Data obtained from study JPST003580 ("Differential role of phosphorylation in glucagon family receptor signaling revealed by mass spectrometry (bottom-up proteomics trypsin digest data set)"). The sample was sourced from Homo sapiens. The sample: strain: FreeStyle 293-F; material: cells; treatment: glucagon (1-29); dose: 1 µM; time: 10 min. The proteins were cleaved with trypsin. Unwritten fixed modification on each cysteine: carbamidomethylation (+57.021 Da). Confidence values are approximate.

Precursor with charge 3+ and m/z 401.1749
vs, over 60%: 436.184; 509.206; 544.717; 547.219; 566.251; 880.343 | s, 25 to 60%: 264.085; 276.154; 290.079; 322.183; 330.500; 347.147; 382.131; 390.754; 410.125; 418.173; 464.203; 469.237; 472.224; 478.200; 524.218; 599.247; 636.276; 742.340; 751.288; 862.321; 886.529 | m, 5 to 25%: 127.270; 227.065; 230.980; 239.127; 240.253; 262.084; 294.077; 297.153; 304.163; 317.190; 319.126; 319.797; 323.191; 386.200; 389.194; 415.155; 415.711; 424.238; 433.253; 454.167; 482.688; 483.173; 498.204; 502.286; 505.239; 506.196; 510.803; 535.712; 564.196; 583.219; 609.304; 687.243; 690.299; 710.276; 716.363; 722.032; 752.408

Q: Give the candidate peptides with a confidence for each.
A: LAHEDAECEK
How sure: secure, 99%

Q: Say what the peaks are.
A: 276.154 -> y2, 322.183 -> b3, 382.131 -> int(HED), 418.173 -> y3-H2O, 436.184 -> y3, 509.206 -> y8 2+, 535.712 -> y9-H2O 2+, 544.717 -> y9 2+, 547.219 -> y4-H2O, 566.251 -> b5, 636.276 -> y5, 751.288 -> y6, 862.321 -> y7-H2O, 880.343 -> y7

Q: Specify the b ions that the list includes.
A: b3 and b5.

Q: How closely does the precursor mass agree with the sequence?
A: Error in ppm: -4.3 (calculated m/z 401.1766).